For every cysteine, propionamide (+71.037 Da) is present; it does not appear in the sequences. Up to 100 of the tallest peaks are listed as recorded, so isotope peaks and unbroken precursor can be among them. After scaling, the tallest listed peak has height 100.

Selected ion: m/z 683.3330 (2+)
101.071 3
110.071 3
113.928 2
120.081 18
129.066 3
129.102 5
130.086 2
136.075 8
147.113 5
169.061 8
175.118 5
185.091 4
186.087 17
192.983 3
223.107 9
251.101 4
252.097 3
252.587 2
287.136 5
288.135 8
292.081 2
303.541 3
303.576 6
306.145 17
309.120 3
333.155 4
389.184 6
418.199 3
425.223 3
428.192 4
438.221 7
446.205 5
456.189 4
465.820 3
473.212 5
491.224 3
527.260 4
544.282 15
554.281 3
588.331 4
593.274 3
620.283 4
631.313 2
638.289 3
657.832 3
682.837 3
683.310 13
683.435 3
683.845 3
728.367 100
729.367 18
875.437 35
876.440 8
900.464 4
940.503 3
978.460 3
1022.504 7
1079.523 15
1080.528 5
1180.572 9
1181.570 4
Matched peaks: 175.12 [y1 +R], 544.28 [y6], 631.31 [y7 +S], 728.37 [y8 +P], 875.44 [y9 +F], 438.22 [y9^2], 1022.50 [y10 +F], 1079.52 [y11 +G], 1180.57 [y12 +T], 186.09 [b2 +GQ], 287.14 [b3 +T], 491.22 [b5 +GF], 638.29 [b6 +F], 527.26 [y6-17], 169.06 [b2-17], 473.21 [b5-18], 620.28 [b6-18], 129.07 [GA internal], 185.09 [PS internal], 288.14 [TGF-18 internal], 306.15 [TGF internal], 101.07 [imm Q], 120.08 [imm F], 729.37 [y8 13C], 876.44 [y9 13C], 1080.53 [y11 13C], 1181.57 [y12 13C]
Top hit: GQTGFFPSPGGASR
Conf.: 0.99
Close rivals: none found
Modifications: none; Theoretical neutral mass: 1364.6473 Da; Error: +3.0 ppm; Source protein: Exocyst complex component 8 (EXOC8, A4IF89); Taxon: Bos taurus

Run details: Origin (species): Bos taurus. Protein cleavage by trypsin. Run on Q Exactive HF.